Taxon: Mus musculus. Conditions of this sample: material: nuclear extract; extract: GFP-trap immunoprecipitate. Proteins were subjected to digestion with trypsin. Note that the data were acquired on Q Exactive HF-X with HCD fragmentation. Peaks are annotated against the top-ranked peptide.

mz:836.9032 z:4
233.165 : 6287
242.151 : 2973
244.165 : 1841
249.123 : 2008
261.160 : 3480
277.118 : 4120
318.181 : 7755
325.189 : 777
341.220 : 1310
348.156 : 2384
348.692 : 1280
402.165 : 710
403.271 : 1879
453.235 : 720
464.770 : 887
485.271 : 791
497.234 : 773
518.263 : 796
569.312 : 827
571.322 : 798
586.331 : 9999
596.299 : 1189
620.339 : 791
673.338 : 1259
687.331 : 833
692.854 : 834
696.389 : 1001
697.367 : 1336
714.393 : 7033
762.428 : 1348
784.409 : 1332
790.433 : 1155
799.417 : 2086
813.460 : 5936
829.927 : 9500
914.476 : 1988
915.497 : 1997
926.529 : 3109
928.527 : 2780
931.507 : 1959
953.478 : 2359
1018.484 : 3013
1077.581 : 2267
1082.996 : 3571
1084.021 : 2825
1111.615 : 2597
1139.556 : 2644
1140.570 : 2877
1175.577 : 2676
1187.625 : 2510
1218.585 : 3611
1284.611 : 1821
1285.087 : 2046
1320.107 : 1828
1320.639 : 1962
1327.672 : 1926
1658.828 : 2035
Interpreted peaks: y8 928.53, y8^2 464.77, y11 +AGM 1187.63, y15 1658.83, y15^2 829.93, y18^2 +MMD 1018.48, y19^2 +E 1083.00, y20^2 +I 1139.56, y22^2 +SA 1218.59, b2 +LF 261.16, b3 +G 318.18, b24-H2O^2 1285.09, a2 233.17, internal-FEA 348.16
Putative peptide: LFGLFEAMSAIEMMDPKMDAGMIGNQVNRK (confidence 90%)
Elemental formula: C144H234N38O43S5
Calculated monoisotopic mass: 3343.5896 Da
Precursor error: -1.8 ppm
Backbone bonds with an ion: 9 of 29
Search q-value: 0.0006
Organism: Mus musculus
Order not fixed by the main ion series: L1-F2, L4-M8, S9-A10, M13-D15, P16-D19, A20-M22, I23-K30